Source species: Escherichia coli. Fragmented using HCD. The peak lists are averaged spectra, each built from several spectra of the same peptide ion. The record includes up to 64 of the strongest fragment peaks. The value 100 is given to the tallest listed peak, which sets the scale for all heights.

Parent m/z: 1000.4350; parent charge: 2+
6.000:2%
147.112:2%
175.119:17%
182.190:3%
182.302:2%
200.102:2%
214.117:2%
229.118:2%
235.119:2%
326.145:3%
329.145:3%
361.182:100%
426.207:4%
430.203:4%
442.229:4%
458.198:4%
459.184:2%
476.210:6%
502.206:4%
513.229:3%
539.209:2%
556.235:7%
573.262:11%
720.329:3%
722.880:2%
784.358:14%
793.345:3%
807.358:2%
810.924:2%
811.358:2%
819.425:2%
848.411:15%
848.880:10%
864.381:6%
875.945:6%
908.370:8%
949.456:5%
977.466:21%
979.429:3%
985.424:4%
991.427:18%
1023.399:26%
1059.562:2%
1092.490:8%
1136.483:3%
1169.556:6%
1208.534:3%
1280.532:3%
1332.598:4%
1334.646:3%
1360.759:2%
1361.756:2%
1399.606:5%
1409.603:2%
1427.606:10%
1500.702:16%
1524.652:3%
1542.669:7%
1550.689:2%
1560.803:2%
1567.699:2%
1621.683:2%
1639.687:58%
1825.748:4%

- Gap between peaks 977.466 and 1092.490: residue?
  Spacing 115.024 -> aspartate (D), residue mass 115.027.

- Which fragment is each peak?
  y3 = 361.182 | b15 = 1639.687 | b9 = 1023.399 | y9 = 977.466 | prec-H2O++ = 991.427 | y1 = 175.119 | y14++ = 784.358 | y5 = 573.262 | b13 = 1427.606 | y10 = 1092.490 | b8 = 908.370 | y5-NH3 = 556.235 | y4 = 476.210 | y8 = 864.381 | a13 = 1399.606 | y4-H2O = 458.198 | b17 = 1825.748 | y6 = 720.329 | b7 = 793.345 | b12 = 1280.532 | b14 = 1524.652 | b10 = 1136.483 | internal DI = 229.118 | y4-NH3 = 459.184 | b15-H2O = 1621.683 | b13-H2O = 1409.603 | y7 = 807.358 | y14 = 1567.699 | y14-NH3 = 1550.689

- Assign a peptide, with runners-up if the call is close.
  SSEEGFRDDIGSFPN(deam)GER (prob. 99%)

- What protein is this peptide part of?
  Protease 7 (ompT, P09169), residues 171 to 188.

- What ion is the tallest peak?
  The peak at m/z 361.182 is assigned to y3, which represents the last 3 residues (GER), charge 1+.

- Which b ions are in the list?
  b7, b8, b9, b10, b12, b13, b14, b15 and b17.

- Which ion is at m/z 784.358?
  Ion y14++ is the peak at m/z 784.358: the last 14 residues (GFRDDIGSFPNGER), charge 2+.